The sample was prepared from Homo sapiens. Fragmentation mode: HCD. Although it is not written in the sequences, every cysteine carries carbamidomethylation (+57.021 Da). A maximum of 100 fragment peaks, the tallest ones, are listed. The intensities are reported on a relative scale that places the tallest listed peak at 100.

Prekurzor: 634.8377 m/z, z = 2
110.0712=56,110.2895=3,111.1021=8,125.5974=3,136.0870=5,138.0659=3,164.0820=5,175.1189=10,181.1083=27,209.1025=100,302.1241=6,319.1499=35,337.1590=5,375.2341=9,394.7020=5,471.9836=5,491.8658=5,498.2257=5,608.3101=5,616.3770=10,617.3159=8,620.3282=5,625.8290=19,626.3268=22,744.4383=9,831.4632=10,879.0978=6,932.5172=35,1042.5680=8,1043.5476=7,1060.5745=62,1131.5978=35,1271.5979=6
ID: HAQTSQIQSIR 0.99
Mass error: -1.9 ppm
Protein: Beta-crystallin A3 (CRYBA1, P05813)
Location: 201-211
Protein's organism: Homo sapiens
Precursor neutral mass: 1267.661 Da
What each peak is: 110.0712 [immonium H], 175.1189 [y1], 181.1083 [a2], 209.1025 [b2], 319.1499 [b3-H2O], 337.1590 [b3], 375.2341 [y3], 616.3770 [y5], 625.8290 [parent-H2O++], 626.3268 [parent-NH3++], 744.4383 [y6], 831.4632 [y7], 932.5172 [y8], 1042.5680 [y9-H2O], 1043.5476 [y9-NH3], 1060.5745 [y9], 1131.5978 [y10]